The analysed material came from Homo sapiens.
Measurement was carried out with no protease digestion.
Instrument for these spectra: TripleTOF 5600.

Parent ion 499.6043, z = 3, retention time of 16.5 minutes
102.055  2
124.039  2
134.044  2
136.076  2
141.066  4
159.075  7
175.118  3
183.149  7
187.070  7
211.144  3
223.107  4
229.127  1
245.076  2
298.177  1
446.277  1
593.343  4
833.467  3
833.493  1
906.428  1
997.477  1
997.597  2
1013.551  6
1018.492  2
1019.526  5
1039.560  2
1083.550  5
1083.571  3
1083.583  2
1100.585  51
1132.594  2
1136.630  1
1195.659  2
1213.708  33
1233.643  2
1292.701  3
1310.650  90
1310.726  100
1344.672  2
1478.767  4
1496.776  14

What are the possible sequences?
GEPLSYTRFSLAR
P(correct): 99%

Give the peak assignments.
102.055 imm(E), 136.076 imm(Y), 159.075 a2, 175.118 y1, 183.149 PL-28 internal, 187.070 b2, 211.144 PL internal, 229.127 y2-17, 298.177 PLS internal, 446.277 y4, 593.343 y5, 833.467 y7-17, 1013.551 y8, 1083.550 y9-17, 1100.585 y9, 1195.659 y10-18, 1213.708 y10, 1233.643 b11-18, 1292.701 y11-18, 1310.726 y11, 1496.776 p